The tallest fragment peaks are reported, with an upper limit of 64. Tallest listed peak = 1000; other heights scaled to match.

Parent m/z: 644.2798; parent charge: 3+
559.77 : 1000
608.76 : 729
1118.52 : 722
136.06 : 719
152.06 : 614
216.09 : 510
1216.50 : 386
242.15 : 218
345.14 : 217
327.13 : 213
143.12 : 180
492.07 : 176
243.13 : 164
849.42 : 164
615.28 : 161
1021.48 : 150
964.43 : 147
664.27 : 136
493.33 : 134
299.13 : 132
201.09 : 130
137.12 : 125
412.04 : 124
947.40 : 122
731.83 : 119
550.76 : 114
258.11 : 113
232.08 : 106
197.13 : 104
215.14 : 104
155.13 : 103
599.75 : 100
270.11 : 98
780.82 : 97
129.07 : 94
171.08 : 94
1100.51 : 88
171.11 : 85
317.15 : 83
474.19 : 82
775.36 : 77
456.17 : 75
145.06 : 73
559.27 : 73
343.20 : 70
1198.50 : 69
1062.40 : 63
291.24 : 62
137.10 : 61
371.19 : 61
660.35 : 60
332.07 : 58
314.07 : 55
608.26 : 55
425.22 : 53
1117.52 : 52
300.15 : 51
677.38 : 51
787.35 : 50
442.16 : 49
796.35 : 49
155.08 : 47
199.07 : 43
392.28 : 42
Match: AGLESGAEPGDGDS(+79.97)DTTK(+8.01)K(+8.01)
How sure: almost certain
Modified residues: phosphorylation on S14, a heavy SILAC label on K18 and a heavy SILAC label on K19; Molecular formula: C61[13C]12H120N17[15N]4O37P; Calculated monoisotopic mass: 1929.8176 Da; From protein: H/ACA ribonucleoprotein complex subunit DKC1 (DKC1, O60832); Stretches of unproven order: A1-G2, S5-E8, P9-D11, G12-D13, S14-D15
Annotated peaks:
559.77 : 1000 (y11-H3PO4²⁺)
608.76 : 729 (y11²⁺)
1118.52 : 722 (y11-H3PO4)
136.06 : 719 (none)
152.06 : 614 (none)
216.09 : 510 (none)
1216.50 : 386 (y11)
242.15 : 218 (b3)
345.14 : 217 (internal ESGA)
327.13 : 213 (internal PGDG)
143.12 : 180 (internal GL-CO)
492.07 : 176 (none)
243.13 : 164 (internal LE)
849.42 : 164 (y8-H3PO4)
615.28 : 161 (none)
1021.48 : 150 (y10-H3PO4)
964.43 : 147 (none)
664.27 : 136 (y12-H2O²⁺)
493.33 : 134 (y4)
299.13 : 132 (none)
201.09 : 130 (internal AE)
137.12 : 125 (y1-H2O)
412.04 : 124 (none)
947.40 : 122 (y8)
731.83 : 119 (y15-H3PO4²⁺)
550.76 : 114 (none)
258.11 : 113 (internal GAE)
232.08 : 106 (none)
197.13 : 104 (none)
215.14 : 104 (internal LE-CO)
155.13 : 103 (y1)
599.75 : 100 (y11-H2O²⁺)
270.11 : 98 (internal PGD)
780.82 : 97 (y15²⁺)
129.07 : 94 (b2)
171.08 : 94 (none)
1100.51 : 88 (none)
171.11 : 85 (internal GL)
317.15 : 83 (none)
474.19 : 82 (none)
775.36 : 77 (y6)
456.17 : 75 (none)
145.06 : 73 (internal SG)
559.27 : 73 (none)
343.20 : 70 (a4)
1198.50 : 69 (y11-H2O)
1062.40 : 63 (none)
291.24 : 62 (y2)
137.10 : 61 (none)
371.19 : 61 (b4)
660.35 : 60 (none)
332.07 : 58 (none)
314.07 : 55 (none)
608.26 : 55 (none)
425.22 : 53 (y8-H3PO4²⁺)
1117.52 : 52 (none)
300.15 : 51 (internal GLE)
677.38 : 51 (y6-H3PO4)
787.35 : 50 (none)
442.16 : 49 (internal PGDGD)
796.35 : 49 (y16-H3PO4²⁺)
155.08 : 47 (internal PG)
199.07 : 43 (none)
392.28 : 42 (y3)

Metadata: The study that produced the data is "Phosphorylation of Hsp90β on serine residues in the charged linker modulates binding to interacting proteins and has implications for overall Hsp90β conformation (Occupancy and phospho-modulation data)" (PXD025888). In terms of species, the sample is from Homo sapiens. The instrument was Orbitrap Fusion.